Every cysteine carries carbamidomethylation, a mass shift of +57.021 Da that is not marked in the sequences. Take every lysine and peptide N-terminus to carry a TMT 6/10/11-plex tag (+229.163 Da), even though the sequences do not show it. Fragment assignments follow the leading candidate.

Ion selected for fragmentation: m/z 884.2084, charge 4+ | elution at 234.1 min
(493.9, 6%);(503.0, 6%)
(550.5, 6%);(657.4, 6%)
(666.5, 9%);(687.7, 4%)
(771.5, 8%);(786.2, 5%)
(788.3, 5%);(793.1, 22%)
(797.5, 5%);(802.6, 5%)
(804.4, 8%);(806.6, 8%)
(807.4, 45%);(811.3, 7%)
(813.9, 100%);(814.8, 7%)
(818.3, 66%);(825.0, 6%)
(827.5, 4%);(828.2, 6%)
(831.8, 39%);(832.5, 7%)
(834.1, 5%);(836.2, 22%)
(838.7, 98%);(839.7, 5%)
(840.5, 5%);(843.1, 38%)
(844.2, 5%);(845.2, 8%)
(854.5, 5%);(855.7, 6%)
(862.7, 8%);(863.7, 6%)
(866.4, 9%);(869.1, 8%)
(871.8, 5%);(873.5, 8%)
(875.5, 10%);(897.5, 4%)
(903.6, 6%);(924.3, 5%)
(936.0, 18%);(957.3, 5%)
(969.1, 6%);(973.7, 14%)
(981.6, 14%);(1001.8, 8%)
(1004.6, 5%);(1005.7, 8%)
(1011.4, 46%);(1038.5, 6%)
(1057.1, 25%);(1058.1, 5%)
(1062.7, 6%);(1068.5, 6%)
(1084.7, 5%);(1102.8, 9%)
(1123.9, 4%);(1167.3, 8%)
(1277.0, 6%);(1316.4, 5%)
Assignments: y9 at 1038.5 | y19+++ at 806.6 | y21++ at 1316.4 | b5 at 657.4 | b6 at 804.4 | b7 at 903.6 | b8 at 1004.6 | b17++ at 1102.8 | b18++ at 1167.3 | b22+++ at 936.0 | b23+++ at 973.7 | b24+++ at 1011.4 | b25+++ at 1057.1 | a7 at 875.5 | y8 or b15++ at 981.6
Proposed sequence: TPAGTFVTLEEGKGDLEEYGHDLLHTVF (secure)
Modifications: only the fixed ones | Chemical formula: C155[13C]8H247N35[15N]2O50 | Calculated mass: 3532.8132 Da | From protein: Nicotinamide phosphoribosyltransferase (Nampt, Q80Z29) | Residues: 435-462 | Residues the ladder does not order: T1-T5, E10-E17, G20-D22, T26-F28

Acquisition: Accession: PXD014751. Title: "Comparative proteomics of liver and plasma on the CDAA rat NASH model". The sample is from Rattus norvegicus. Sample details: strain: Han Wistar (RjHan:WI); time: 12 weeks on diet; diet: CDAA and CSAA animals mixed in one TMT plex. Enzyme: trypsin. Fragment spectra were generated by CID and measured on Orbitrap Fusion Lumos. Fragment tolerance: 0.5 m/z.